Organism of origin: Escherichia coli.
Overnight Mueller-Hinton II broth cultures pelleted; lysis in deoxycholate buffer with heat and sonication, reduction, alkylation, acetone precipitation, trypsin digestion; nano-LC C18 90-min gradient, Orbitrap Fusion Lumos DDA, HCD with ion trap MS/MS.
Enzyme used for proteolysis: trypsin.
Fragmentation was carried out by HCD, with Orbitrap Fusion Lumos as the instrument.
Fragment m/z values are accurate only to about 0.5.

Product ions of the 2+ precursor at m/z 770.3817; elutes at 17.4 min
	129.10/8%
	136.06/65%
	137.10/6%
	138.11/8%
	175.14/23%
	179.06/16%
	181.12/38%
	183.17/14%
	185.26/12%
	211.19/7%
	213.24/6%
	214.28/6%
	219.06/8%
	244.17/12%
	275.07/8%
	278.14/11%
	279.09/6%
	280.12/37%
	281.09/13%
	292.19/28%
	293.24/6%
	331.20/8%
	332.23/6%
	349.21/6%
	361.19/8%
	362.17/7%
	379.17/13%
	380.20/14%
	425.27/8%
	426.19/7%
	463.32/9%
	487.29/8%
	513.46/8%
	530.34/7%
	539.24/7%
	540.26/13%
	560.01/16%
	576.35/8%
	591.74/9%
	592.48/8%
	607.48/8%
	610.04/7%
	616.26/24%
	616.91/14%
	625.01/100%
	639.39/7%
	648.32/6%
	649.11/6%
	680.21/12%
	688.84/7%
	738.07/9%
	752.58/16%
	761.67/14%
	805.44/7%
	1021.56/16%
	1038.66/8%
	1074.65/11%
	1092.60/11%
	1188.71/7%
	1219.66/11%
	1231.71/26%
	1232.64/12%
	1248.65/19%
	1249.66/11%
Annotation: 175.14: y1, 331.20: y2, 530.34: y4, 1038.66: y8, 576.35: y9++, 1248.65: y10, 625.01: y10++, 688.84: y11++, 292.19: b2, 805.44: y6-NH3, 1021.56: y8-NH3, 1231.71: y10-NH3, 275.07: b2-NH3, 361.19: a3, 761.67: p-H2O++, 1232.64: y10-NH3 iso1, 1249.66: y10 iso1
Matches: {"YQPLSEYEAQRR": "firm"}
Modified residues: none
Chemical formula: C67H102N20O22
Error: +0.7 ppm
Bonds covered: 7 of 11
Protein: DNA gyrase subunit A (gyrA, P0AES4)
Position in protein: 551-562
Species: Escherichia coli
Measured neutral mass: 1538.749 Da